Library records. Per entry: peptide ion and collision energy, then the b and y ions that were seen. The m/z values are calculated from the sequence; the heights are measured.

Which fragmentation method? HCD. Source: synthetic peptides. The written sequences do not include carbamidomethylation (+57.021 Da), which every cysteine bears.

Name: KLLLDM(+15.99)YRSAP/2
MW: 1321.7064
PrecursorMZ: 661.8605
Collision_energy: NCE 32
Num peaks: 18
116.071 100 y1
187.108 17 y2
242.186 54 b2
355.270 46 b3
430.241 17 y4
468.354 29 b4
525.294 17 b8^2
541.271 8 y9^2
568.810 12 b9^2
583.381 21 b5
593.304 25 y5
604.329 67 b10^2
740.340 46 y6
855.367 79 y7
968.451 75 y8
1081.535 100 y9
1194.619 38 y10
1207.650 8 b10

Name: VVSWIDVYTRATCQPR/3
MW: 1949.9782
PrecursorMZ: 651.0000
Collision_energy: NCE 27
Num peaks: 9
199.144 14 b2
286.176 3 b3
576.783 2 y9^2
626.317 7 y10^2
683.830 17 y11^2
740.372 24 y12^2
833.412 14 y13^2
876.928 100 y14^2
926.462 7 y15^2

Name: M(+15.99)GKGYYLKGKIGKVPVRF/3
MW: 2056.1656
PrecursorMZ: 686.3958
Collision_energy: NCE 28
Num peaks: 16
333.159 14 b3
518.309 57 y4
550.851 29 y10^2
571.805 57 b10^2
614.898 14 y11^2
617.377 43 y5
628.347 57 b11^2
656.858 14 b12^2
720.905 14 b13^2
745.472 14 y6
752.972 29 y13^2
770.439 29 b14^2
802.493 100 y7
834.503 14 y14^2
863.014 86 y15^2
915.577 43 y8

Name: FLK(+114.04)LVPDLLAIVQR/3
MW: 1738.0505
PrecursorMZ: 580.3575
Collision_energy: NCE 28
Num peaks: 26
175.119 3 y1
258.169 2 y4^2
261.160 2 b2
293.687 1 y5^2
303.178 8 y2
350.229 5 y6^2
402.246 33 y3
464.269 4 b7^2
503.298 4 b3
512.811 17 y9^2
515.330 51 y4
520.811 11 b8^2
562.345 2 y10^2
577.353 5 b9^2
586.367 100 y5
612.871 3 b10^2
616.382 6 b4
699.451 27 y6
715.450 35 b5
739.956 2 y12^2
812.535 5 y7
927.530 19 b7
1024.615 6 y9
1040.614 35 b8
1153.698 3 b9
1224.735 4 b10

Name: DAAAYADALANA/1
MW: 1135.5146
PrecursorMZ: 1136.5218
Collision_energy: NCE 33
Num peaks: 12
187.071 18 b2
204.098 5 y2
258.108 78 b3
275.135 5 y3
329.146 100 b4
492.209 66 b5
563.246 39 b6
574.283 2 y6
645.320 4 y7
678.273 47 b7
749.310 50 b8
862.394 14 b9

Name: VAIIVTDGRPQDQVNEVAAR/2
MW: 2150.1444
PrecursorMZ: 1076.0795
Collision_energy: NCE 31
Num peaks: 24
171.113 2 b2
175.119 13 y1
246.156 2 y2
284.197 12 b3
317.193 3 y3
397.281 7 b4
416.262 11 y4
496.349 3 b5
545.304 2 y5
613.810 2 y11^2
720.371 100 y13^2
758.416 2 y7
777.885 5 y14^2
868.452 2 b16^2
886.474 40 y8
925.547 10 b9
1001.501 3 y9
1150.658 2 b11
1226.612 18 y11
1265.685 36 b12
1492.812 2 b14
1606.855 2 b15
1735.897 4 b16
1977.040 3 b19

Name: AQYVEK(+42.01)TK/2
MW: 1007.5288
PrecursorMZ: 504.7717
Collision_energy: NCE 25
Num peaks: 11
147.113 1 y1
200.103 59 b2
248.160 2 y2
363.166 11 b3
405.224 4 y6^2
418.266 5 y3
462.235 2 b4
469.253 4 y7^2
547.309 17 y4
646.377 26 y5
809.440 100 y6